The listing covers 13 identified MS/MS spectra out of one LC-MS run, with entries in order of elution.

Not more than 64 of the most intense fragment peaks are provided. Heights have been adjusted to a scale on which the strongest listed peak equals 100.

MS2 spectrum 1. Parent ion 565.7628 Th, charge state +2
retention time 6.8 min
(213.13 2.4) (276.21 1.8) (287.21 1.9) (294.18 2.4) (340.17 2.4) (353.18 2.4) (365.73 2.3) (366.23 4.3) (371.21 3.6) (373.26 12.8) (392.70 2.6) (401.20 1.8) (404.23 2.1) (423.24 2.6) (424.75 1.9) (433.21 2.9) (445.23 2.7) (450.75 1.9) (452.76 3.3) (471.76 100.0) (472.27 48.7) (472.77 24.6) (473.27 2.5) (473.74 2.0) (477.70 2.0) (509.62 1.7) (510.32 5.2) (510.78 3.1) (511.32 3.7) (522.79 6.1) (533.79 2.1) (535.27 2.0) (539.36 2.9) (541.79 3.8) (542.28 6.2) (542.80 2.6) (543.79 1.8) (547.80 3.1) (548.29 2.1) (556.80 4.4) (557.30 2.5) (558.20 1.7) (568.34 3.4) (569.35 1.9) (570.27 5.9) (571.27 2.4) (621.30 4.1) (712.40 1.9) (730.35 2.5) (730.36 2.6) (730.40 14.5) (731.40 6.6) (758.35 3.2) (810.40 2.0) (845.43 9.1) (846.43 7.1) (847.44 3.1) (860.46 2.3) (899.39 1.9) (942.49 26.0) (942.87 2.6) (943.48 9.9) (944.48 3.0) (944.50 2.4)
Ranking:
1) STPDYGHPTR 99%
Chemical formula: C48H71N15O17; Calculated mass: 1129.5152 Da; Precursor mass error: -3.7 ppm; Bonds covered: 6 of 9; Species: Saccharomyces cerevisiae; Specificity: one end was not made by the enzyme
Annotated peaks:
- y2, 276.21
- y6^2, 365.73
- y3, 373.26
- b4, 401.20
- y7^2, 423.24
- y8^2, 471.76
- y4, 510.32
- b6, 621.30
- y6-H2O, 712.40
- y6, 730.40
- y6+i, 731.40
- b7, 758.35
- y7, 845.43
- y8, 942.49

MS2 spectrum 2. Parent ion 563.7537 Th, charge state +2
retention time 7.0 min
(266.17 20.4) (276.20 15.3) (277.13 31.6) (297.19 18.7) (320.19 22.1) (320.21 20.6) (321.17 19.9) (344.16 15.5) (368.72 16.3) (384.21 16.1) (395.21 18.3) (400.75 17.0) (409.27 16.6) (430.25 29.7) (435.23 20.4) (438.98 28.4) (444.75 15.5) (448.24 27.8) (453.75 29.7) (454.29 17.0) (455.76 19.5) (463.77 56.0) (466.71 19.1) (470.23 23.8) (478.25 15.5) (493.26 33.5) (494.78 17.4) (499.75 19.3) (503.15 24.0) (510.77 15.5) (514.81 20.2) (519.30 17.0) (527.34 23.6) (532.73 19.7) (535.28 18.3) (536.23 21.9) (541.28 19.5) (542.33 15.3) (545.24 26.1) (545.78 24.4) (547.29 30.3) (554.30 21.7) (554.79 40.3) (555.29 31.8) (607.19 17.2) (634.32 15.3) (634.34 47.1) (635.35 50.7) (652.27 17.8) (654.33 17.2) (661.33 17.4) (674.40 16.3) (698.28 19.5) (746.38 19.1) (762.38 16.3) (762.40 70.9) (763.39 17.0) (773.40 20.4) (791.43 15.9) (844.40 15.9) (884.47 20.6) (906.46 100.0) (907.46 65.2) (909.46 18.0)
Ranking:
1) GYGSQSVGDEK 99%
Chemical formula: C46H71N13O20; Calculated mass: 1125.4938 Da; Precursor mass error: -0.9 ppm; Bonds covered: 7 of 10; Species: Saccharomyces cerevisiae; Specificity: one end was not made by the enzyme
Annotated peaks:
- y2, 276.20
- y4-H2O, 430.25
- y4, 448.24
- y9^2, 453.75
- b5, 493.26
- y10^2, 535.28
- y5, 547.29
- p-H2O^2, 554.79
- y6, 634.34
- b7-H2O, 661.33
- y7, 762.40
- y7+i, 763.39
- y9, 906.46
- y9+i, 907.46

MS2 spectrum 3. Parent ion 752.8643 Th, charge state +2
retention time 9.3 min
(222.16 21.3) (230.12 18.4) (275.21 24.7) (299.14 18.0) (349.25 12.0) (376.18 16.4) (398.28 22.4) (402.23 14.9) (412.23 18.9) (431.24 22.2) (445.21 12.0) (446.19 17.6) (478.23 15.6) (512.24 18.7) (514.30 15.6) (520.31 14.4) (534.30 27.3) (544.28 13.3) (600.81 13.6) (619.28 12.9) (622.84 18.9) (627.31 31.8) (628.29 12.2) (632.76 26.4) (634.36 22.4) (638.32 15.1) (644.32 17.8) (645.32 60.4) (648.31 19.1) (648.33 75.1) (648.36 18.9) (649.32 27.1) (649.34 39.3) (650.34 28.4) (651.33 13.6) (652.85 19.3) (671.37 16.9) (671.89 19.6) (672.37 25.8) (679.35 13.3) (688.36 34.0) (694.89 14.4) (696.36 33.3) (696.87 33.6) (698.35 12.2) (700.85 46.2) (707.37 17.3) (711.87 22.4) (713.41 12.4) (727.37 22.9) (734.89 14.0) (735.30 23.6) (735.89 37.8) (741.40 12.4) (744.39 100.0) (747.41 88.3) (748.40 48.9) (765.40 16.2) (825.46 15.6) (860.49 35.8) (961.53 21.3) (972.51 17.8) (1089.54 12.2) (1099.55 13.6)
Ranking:
1) LSDNNTIVDGSNQK 99%
Chemical formula: C60H101N19O26; Calculated mass: 1503.7165 Da; Precursor mass error: -1.6 ppm; Bonds covered: 8 of 13; Species: Saccharomyces cerevisiae
Annotated peaks:
- y2, 275.21
- a4, 402.23
- b4-H2O, 412.23
- b5, 544.28
- b6-H2O, 627.31
- b6, 645.32
- y6, 648.33
- y12^2, 652.85
- y13^2, 696.36
- b7-NH3, 741.40
- y7, 747.41
- y7+i, 748.40
- y8, 860.49
- y9, 961.53
- b9, 972.51
- b11-NH3, 1099.55

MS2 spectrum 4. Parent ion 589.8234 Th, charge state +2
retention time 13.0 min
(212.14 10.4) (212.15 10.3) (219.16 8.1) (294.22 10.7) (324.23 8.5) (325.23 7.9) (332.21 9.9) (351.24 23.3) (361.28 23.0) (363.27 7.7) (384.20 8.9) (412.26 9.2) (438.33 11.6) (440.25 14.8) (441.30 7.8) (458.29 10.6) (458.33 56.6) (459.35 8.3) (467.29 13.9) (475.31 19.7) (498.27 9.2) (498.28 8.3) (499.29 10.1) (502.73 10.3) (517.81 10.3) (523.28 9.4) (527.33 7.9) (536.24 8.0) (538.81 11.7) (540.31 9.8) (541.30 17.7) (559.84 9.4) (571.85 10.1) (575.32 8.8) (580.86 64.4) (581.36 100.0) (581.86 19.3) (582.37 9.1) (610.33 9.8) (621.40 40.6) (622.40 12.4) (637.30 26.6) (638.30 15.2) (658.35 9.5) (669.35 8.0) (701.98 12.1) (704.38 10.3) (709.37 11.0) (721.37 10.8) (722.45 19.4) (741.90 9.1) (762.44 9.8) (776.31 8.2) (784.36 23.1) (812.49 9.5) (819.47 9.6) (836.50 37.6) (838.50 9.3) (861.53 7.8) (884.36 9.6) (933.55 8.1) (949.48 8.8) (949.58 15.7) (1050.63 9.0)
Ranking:
1) QTINTYPTLK 99%
Chemical formula: C53H87N13O17; Calculated mass: 1177.6343 Da; Precursor mass error: -1.7 ppm; Bonds covered: 7 of 9; Species: Saccharomyces cerevisiae; Specificity: one end was not made by the enzyme
Annotated peaks:
- b2-H2O, 212.14
- y3, 361.28
- b4-NH3, 440.25
- y4, 458.33
- y4+i, 459.35
- y8^2, 475.31
- b5-H2O, 540.31
- b5-NH3, 541.30
- p-H2O^2, 580.86
- y5, 621.40
- y5+i, 622.40
- b6-NH3 or y6-H2O, 704.38
- b6, 721.37
- y6, 722.45
- y7-NH3, 819.47
- y7, 836.50
- y8, 949.58
- y9, 1050.63

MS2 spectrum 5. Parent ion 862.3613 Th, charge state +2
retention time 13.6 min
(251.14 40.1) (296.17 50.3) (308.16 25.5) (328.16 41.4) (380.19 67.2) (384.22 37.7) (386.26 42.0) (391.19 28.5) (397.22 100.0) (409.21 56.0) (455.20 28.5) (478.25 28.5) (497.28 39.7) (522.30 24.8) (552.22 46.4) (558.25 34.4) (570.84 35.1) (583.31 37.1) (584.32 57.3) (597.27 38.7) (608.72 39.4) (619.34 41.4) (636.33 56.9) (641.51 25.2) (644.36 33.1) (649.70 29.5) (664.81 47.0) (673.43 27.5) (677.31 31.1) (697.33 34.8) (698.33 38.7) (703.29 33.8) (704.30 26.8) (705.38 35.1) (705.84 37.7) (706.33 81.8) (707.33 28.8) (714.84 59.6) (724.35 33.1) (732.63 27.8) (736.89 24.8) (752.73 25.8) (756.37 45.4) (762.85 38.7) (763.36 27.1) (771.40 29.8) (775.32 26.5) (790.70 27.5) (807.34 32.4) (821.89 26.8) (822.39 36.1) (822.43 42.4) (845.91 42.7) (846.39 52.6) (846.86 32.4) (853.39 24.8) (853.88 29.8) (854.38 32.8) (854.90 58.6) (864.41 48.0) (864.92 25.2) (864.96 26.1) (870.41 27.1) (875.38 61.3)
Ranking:
1) SYGTINDM[+15.9949]NESVTNY 98%
Chemical formula: C71H106N18O30S; Calculated mass: 1722.7043 Da; Precursor mass error: +2.2 ppm; Bonds covered: 8 of 14; Species: Saccharomyces cerevisiae; Specificity: one end was not made by the enzyme
Annotated peaks:
- b2, 251.14
- y2, 296.17
- b3, 308.16
- b4-H2O, 391.19
- y3, 397.22
- b4, 409.21
- y4-H2O, 478.25
- b5, 522.30
- y5, 583.31
- b6-NH3, 619.34
- b6, 636.33
- p-H2O^2, 853.39
- a8, 870.41

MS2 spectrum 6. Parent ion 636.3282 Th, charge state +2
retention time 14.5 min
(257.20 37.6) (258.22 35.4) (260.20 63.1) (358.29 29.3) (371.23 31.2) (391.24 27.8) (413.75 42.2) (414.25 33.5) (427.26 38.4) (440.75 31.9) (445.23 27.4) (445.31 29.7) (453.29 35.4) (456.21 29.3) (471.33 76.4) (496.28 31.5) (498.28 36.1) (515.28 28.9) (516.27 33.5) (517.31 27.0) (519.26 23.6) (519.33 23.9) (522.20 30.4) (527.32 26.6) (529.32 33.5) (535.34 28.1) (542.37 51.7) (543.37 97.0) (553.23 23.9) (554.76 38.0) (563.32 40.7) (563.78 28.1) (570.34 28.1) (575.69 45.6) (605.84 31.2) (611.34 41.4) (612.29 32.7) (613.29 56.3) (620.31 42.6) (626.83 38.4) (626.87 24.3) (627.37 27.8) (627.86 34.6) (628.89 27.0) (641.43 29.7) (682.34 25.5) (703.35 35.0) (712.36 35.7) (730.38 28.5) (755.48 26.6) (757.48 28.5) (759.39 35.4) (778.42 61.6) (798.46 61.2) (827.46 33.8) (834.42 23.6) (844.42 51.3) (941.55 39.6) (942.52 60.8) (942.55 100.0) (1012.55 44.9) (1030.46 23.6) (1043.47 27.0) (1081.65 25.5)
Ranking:
1) TDIDAN[+0.9840]VANPLK 90%
Chemical formula: C54H90N14O21; Calculated mass: 1270.6405 Da; Precursor mass error: +1.1 ppm; Bonds covered: 7 of 11; Species: Saccharomyces cerevisiae
Annotated peaks:
- y2, 260.20
- y8^2, 414.25
- b4-H2O, 427.26
- b4, 445.31
- y4-H2O, 453.29
- y4, 471.33
- b5-H2O, 498.28
- b5, 516.27
- y10-H2O^2, 519.33
- y5, 542.37
- b6-H2O, 613.29
- p-H2O^2, 627.37
- y6, 641.43
- b7-H2O, 712.36
- b7, 730.38
- y8, 827.46
- y9, 942.55
- b10, 1012.55

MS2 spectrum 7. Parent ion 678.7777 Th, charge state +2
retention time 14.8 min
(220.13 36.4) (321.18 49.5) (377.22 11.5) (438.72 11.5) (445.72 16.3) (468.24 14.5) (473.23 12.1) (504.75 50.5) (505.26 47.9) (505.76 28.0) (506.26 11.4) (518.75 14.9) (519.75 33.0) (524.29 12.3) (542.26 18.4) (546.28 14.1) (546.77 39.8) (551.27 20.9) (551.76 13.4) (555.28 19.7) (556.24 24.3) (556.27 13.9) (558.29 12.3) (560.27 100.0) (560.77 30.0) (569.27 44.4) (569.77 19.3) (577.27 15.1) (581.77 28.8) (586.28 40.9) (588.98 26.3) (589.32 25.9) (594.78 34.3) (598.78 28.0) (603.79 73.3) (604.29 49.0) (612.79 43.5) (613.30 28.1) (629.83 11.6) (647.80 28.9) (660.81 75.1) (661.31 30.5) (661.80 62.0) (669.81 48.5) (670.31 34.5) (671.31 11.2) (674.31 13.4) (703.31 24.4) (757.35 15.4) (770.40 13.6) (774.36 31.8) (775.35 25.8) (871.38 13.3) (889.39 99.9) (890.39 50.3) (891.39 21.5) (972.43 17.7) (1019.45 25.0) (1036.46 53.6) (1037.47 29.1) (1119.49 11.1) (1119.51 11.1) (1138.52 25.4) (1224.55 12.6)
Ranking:
1) FWDHSTDFTSN 99%
Chemical formula: C61H77N15O21; Calculated mass: 1355.5418 Da; Precursor mass error: -0.7 ppm; Bonds covered: 6 of 10; Species: Saccharomyces cerevisiae; Specificity: one end was not made by the enzyme
Annotated peaks:
- y2, 220.13
- y3, 321.18
- y4, 468.24
- b8^2, 518.75
- a4, 558.29
- b4, 586.28
- b10^2, 612.79
- p-H2O^2, 669.81
- b6, 774.36
- b7-H2O, 871.38
- b7, 889.39
- b7+i, 890.39
- b8, 1036.46
- b8+i, 1037.47
- b9-H2O, 1119.49
- b10, 1224.55

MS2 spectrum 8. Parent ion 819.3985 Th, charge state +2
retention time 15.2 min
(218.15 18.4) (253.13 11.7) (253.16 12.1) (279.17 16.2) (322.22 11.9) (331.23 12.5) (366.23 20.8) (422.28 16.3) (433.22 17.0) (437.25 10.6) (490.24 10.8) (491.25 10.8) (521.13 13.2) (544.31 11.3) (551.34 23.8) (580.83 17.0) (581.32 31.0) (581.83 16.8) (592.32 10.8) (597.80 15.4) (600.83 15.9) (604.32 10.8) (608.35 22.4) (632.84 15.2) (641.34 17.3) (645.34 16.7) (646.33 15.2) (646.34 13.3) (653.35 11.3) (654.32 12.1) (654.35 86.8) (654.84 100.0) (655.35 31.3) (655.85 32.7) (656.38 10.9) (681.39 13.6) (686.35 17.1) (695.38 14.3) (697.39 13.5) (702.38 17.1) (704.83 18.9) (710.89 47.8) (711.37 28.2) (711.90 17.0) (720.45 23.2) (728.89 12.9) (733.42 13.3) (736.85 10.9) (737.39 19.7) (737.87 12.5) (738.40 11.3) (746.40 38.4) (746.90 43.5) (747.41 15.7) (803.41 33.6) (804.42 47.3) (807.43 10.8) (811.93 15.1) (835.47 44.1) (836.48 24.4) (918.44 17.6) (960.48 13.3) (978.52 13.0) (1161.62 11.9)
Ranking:
1) LAHDLGLDPNNM[+15.9949]IAQ 99%
Chemical formula: C69H112N20O24S; Calculated mass: 1636.7879 Da; Precursor mass error: -3.3 ppm; Bonds covered: 8 of 14; Species: Saccharomyces cerevisiae; Specificity: one end was not made by the enzyme
Annotated peaks:
- y2, 218.15
- b3, 322.22
- y3, 331.23
- b4, 437.25
- y5, 592.32
- b12^2, 654.35
- b7-H2O, 702.38
- b13^2, 710.89
- b7, 720.45
- b14^2, 746.40
- y7, 803.41
- a8, 807.43
- b8, 835.47
- b8+i, 836.48
- y8, 918.44

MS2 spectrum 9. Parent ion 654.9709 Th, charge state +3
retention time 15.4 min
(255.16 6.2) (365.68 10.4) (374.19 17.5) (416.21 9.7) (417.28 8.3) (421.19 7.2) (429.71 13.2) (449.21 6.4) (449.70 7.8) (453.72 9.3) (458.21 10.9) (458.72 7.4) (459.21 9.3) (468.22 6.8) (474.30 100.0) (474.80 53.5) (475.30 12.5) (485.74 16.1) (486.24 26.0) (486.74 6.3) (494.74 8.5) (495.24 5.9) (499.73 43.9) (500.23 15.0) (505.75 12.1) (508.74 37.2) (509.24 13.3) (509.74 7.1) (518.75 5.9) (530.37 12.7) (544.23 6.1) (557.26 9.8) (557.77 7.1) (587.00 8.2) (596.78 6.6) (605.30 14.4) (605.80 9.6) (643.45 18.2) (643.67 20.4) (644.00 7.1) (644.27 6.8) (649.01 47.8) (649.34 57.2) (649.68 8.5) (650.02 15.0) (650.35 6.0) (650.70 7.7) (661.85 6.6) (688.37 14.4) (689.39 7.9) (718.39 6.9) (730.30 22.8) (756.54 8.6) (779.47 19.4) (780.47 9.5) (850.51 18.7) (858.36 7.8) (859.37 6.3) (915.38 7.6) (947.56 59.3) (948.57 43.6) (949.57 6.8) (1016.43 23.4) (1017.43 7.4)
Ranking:
1) N[+0.9840]GHWM[+15.9949]SQGTPANYELIK 85%
Chemical formula: C86H127N23O28S; Calculated mass: 1961.8942 Da; Precursor mass error: -1.7 ppm; Bonds covered: 6 of 16; Species: Saccharomyces cerevisiae
Annotated peaks:
- b6^2, 365.68
- b7^2, 429.71
- b8-H2O^2, 449.21
- b8^2, 458.21
- a4, 468.22
- y8^2, 474.30
- b9-H2O^2, 499.73
- b9^2, 508.74
- b10^2, 557.26
- p-H2O^3, 649.34
- b6, 730.30
- y6, 779.47
- y6+i, 780.47
- y7, 850.51
- b7, 858.36
- b8, 915.38
- y8, 947.56
- y8+i, 948.57
- b9, 1016.43
- b9+i, 1017.43

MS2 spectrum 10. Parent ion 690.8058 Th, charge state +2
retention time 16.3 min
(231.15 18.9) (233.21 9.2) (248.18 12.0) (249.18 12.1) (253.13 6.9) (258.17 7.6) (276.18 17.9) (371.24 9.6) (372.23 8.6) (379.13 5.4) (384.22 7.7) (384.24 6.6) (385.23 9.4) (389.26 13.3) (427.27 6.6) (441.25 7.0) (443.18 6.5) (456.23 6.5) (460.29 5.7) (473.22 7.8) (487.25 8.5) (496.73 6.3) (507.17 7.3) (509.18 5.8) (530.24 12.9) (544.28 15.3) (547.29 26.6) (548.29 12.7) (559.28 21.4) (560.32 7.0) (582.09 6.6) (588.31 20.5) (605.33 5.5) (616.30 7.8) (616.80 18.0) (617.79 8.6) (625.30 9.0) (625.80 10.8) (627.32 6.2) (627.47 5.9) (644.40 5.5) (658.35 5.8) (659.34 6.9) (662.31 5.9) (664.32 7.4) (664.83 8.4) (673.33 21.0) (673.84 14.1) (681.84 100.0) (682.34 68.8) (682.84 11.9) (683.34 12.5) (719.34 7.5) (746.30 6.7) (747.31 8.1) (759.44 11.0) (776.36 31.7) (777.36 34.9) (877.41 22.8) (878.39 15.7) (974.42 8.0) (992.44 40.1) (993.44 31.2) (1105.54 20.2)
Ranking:
1) QFIDTGGDYHDL 99%
Chemical formula: C61H85N15O22; Calculated mass: 1379.5994 Da; Precursor mass error: -1.7 ppm; Bonds covered: 7 of 11; Species: Saccharomyces cerevisiae; Specificity: one end was not made by the enzyme
Annotated peaks:
- a2, 248.18
- b2-H2O, 258.17
- b2, 276.18
- b3-H2O, 371.24
- y3, 384.22
- b3, 389.26
- b4-NH3, 487.25
- y9^2, 496.73
- y4-NH3, 530.24
- y10-H2O^2, 544.28
- y4, 547.29
- y4+i, 548.29
- b5-NH3, 588.31
- b5, 605.33
- b11^2, 625.30
- p-H2O^2, 681.84
- y7, 776.36
- y8, 877.41
- y8+i, 878.39
- y9-H2O, 974.42
- y9, 992.44
- y9+i, 993.44
- y10, 1105.54

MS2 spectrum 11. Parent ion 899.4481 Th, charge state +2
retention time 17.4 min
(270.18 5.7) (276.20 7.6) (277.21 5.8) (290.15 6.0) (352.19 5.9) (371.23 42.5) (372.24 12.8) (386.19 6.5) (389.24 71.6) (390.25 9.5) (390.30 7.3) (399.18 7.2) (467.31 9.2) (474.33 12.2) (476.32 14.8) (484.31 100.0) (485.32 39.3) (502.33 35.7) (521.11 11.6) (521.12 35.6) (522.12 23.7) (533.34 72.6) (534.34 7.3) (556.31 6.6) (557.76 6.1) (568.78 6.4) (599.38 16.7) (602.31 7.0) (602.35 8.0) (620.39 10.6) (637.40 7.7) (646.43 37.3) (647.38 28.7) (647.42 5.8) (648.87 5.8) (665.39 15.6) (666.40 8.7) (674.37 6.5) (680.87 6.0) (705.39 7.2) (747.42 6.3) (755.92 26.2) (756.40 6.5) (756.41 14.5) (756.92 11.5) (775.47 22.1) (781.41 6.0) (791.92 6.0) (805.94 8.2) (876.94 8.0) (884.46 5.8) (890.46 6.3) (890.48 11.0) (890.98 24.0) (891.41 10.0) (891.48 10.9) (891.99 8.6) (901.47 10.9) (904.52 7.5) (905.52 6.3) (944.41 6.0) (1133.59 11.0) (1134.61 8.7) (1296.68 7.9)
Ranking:
1) STVTLYDNEEIGSLTR 99%
Chemical formula: C76H124N20O30; Calculated mass: 1796.8792 Da; Precursor mass error: +1.3 ppm; Bonds covered: 10 of 15; Species: Saccharomyces cerevisiae; Specificity: one end was not made by the enzyme
Annotated peaks:
- b3-H2O, 270.18
- y2, 276.20
- b4-H2O, 371.23
- y3 or b4, 389.24
- a5, 474.33
- y4, 476.32
- b5-H2O, 484.31
- b5-H2O+i, 485.32
- b5, 502.33
- y5, 533.34
- y5+i, 534.34
- a6, 637.40
- y6, 646.43
- y11^2, 648.87
- b6, 665.39
- b6+i, 666.40
- y12^2, 705.39
- y13^2, 755.92
- y7, 775.47
- p-H2O^2, 890.48
- y8, 904.52
- y10, 1133.59
- y10+i, 1134.61
- y11, 1296.68

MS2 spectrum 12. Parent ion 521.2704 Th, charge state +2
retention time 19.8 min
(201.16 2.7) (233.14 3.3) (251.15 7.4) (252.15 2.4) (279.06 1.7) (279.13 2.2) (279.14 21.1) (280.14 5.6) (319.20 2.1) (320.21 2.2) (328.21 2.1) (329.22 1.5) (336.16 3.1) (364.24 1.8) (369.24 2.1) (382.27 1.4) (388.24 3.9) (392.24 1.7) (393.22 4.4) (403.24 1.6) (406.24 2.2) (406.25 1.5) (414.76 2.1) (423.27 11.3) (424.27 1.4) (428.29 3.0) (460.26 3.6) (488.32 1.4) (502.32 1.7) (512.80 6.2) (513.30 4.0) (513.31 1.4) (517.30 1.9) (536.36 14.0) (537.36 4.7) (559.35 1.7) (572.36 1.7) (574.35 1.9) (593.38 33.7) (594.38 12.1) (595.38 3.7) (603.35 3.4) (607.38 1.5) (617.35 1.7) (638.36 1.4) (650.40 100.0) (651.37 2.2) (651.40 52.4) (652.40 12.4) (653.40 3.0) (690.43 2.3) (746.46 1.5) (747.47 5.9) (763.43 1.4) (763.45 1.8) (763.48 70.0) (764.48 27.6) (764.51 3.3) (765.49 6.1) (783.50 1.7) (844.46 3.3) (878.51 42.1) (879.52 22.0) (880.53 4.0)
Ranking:
1) YDLGGLFTR 99%
Chemical formula: C48H72N12O14; Calculated mass: 1040.5291 Da; Precursor mass error: -2.7 ppm; Bonds covered: 6 of 8; Species: Saccharomyces cerevisiae; Specificity: one end was not made by the enzyme
Annotated peaks:
- a2, 251.15
- b2, 279.14
- y3-NH3, 406.24
- y3, 423.27
- y3+i, 424.27
- y4, 536.36
- y4+i, 537.36
- y5, 593.38
- y5+i, 594.38
- y6, 650.40
- y6+i, 651.37
- y7, 763.48
- y7+i, 764.48
- y8, 878.51
- y8+i, 879.52

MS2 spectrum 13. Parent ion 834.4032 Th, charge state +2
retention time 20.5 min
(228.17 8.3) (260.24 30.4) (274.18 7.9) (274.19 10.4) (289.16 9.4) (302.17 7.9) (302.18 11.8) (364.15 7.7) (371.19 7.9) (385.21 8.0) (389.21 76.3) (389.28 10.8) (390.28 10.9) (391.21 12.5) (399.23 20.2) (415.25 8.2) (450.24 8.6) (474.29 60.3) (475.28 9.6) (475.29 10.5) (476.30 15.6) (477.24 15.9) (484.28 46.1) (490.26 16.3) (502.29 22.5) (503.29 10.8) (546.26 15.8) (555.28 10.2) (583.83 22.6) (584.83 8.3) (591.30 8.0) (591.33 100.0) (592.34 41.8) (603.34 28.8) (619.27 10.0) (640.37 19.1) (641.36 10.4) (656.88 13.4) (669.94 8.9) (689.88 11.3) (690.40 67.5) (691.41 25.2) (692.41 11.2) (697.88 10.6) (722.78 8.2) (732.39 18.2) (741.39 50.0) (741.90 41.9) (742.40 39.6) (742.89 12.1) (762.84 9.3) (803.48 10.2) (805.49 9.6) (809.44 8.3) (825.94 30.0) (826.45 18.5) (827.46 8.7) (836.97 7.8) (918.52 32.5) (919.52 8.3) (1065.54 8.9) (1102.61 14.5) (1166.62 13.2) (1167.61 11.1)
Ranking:
1) SVSDITM[+15.9949]DLVDSELK 99%
Chemical formula: C69H118N16O29S; Calculated mass: 1666.7971 Da; Precursor mass error: -3.2 ppm; Bonds covered: 11 of 14; Species: Saccharomyces cerevisiae; Specificity: one end was not made by the enzyme
Annotated peaks:
- y2, 260.24
- b3, 274.19
- b4-H2O, 371.19
- b4 or y3, 389.21
- a5, 474.29
- y4, 476.30
- b5-H2O, 484.28
- b5, 502.29
- y10^2, 583.83
- y5, 591.33
- y5+i, 592.34
- b6, 603.34
- y11^2, 640.37
- y6, 690.40
- y6+i, 691.41
- y12^2, 697.88
- b7-H2O, 732.39
- y13^2, 741.39
- y7, 803.48
- y8, 918.52
- y8+i, 919.52
- y9, 1065.54
- y10, 1166.62
- y10+i, 1167.61

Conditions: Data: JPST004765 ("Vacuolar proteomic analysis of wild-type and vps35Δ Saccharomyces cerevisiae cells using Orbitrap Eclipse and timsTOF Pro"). In terms of species, the sample is from Saccharomyces cerevisiae. Experimental condition: strain: BY4741; material: isolated vacuoles; genotype: wild type; time: stationary phase. Digestion enzyme: trypsin. Expect fragment mass errors of up to 0.5 m/z.